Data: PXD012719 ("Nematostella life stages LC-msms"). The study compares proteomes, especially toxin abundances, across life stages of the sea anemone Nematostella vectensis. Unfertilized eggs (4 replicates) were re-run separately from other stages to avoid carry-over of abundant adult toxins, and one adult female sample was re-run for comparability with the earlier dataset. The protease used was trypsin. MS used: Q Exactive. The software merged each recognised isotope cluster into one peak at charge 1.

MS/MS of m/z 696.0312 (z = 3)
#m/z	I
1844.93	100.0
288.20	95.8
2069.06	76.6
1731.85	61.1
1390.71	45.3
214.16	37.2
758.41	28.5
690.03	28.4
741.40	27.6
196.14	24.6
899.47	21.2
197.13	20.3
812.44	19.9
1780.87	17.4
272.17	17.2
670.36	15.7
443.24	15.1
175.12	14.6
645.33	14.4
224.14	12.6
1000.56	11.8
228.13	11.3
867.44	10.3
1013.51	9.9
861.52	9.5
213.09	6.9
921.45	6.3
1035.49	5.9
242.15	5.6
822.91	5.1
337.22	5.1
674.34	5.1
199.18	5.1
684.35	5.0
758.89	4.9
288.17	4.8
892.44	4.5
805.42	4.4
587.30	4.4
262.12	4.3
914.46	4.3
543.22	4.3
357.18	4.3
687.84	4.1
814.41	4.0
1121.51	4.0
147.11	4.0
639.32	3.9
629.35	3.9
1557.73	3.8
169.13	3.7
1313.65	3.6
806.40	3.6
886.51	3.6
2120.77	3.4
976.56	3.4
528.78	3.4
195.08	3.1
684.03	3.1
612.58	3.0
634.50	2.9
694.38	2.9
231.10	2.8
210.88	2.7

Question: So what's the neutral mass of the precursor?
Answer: Take the m/z, subtract 1.00728, multiply what remains by 3, and you get 2085.072 Da.

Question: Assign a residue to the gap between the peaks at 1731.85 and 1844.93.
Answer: Between the peaks lies a gap of 113.08, matching leucine or isoleucine (L/I), for which the residue mass is 113.08.

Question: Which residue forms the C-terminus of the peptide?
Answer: R, arginine.

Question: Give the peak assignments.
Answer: 175.12 y1 | 214.16 a2 | 224.14 b2-H2O | 242.15 b2 | 288.20 y2 | 337.22 b3-H2O | 629.35 y10^2+ | 645.33 y5 | 690.03 p-H2O^3+ | 758.41 y6 | 814.41 y13-NH3^2+ | 822.91 y13^2+ | 886.51 y7 | 914.46 y15-NH3^2+ | 1000.56 y8 | 1731.85 y14 | 1780.87 b15-H2O | 1844.93 y15

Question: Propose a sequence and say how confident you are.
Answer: QILSEEEEKNKLQNDIR
Reliability: 0.99

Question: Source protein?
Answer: Sjoegren syndrome nuclear autoantigen 1 homolog (NEMVEDRAFT_v1g90789, A7RRH4), residues 32 to 48.